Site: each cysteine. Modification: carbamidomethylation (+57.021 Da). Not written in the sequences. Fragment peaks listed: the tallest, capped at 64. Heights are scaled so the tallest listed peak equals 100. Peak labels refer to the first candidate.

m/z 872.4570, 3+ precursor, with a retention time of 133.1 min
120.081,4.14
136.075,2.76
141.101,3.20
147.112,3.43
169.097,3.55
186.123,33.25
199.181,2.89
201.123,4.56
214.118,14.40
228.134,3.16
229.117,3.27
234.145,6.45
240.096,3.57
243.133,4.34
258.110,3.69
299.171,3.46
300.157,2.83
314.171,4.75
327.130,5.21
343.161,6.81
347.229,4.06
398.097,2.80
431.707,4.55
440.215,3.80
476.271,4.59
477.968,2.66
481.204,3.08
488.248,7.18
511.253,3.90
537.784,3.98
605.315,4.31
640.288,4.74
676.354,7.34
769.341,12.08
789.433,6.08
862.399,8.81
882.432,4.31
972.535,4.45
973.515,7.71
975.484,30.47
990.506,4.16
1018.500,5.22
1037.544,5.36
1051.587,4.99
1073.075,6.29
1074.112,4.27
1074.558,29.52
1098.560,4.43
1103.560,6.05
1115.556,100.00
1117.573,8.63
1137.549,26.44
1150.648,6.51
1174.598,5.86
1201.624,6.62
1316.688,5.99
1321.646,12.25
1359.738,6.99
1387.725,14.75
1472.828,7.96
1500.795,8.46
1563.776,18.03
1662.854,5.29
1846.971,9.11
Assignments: 147.112 y1 | 186.123 a2 | 201.123 int IS | 214.118 b2 | 228.134 int GAV | 229.117 int VE | 234.145 y2 | 240.096 int EQ-H2O | 243.133 int EI | 258.110 int EQ | 299.171 int AGAV | 300.157 int DLA | 314.171 int LAE | 327.130 int PND | 343.161 b3 | 347.229 y3 | 440.215 int IPND | 476.271 y4 | 511.253 int PNDLA | 605.315 y5 | 676.354 y6 | 789.433 y7 | 973.515 y18²⁺ | 1018.500 y9 | 1037.544 y20²⁺ | 1073.075 y21²⁺ | 1115.556 y10 | 1201.624 y23²⁺ | 1316.688 b13 | 1387.725 b14 | 1500.795 b15 | 1563.776 y14 | 1662.854 y15 | 1846.971 y17
Candidate peptides:
1. NVEQAGAVALVLEAIPNDLAEEISK, carrying a sodium ion in place of a proton (+21.982 Da) at an undetermined site | 0.90
Protein match: 3-methyl-2-oxobutanoate hydroxymethyltransferase (panB, Q931E6) | Residues: 167-191 | Organism: Staphylococcus aureus | Neutral mass: 2614.349 Da

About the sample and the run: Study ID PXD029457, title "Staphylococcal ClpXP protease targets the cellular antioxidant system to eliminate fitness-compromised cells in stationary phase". This one is from Staphylococcus aureus. Protease for the digest: trypsin. Acquisition instrument: Orbitrap Fusion Lumos.